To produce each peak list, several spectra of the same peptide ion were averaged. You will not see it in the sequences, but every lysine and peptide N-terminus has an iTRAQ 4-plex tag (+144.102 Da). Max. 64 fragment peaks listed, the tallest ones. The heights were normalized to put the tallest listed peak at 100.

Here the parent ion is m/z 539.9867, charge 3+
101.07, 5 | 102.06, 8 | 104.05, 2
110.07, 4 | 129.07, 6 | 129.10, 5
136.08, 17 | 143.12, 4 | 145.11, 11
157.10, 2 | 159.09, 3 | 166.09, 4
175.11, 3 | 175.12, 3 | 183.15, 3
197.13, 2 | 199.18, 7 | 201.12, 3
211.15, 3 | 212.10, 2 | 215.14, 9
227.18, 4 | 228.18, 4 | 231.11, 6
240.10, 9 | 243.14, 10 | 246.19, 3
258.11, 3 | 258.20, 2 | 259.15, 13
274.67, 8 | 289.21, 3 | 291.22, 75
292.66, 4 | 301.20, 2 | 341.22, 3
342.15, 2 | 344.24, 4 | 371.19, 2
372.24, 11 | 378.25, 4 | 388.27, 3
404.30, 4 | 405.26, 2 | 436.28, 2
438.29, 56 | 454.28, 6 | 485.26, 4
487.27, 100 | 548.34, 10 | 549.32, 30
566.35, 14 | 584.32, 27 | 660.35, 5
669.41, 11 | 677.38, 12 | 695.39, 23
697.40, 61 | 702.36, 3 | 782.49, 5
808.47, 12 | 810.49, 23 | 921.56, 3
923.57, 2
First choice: NIDPLLLEQFK, probability 99%
Modified residues: only the fixed ones
Molecular formula: C70[13C]6H124N16[15N]2O20
Explained intensity: 81%
Bonds covered: 10 of 10
Stretches of unproven order: none
Peak assignments:
291.22 → y1
438.29 → y2
566.35 → y3
695.39 → y4
808.47 → y5
921.56 → y6
259.15 → b1
372.24 → b2
487.27 → b3
584.32 → b4
697.40 → b5
810.49 → b6
923.57 → b7
548.34 → y3-H2O
549.32 → y3-NH3
677.38 → y4-H2O
344.24 → a2
669.41 → a5
782.49 → a6
183.15 → internal PL-CO
199.18 → internal LL-CO
211.15 → internal PL
215.14 → internal LE-CO
227.18 → internal LL
240.10 → internal EQ-H2O
243.14 → internal LE
258.11 → internal EQ
371.19 → internal LEQ
101.07 → imm(Q)
102.06 → imm(E)
145.11 → cleaved tag

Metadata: The sample derives from Plasmodium falciparum. Which fragmentation method? HCD.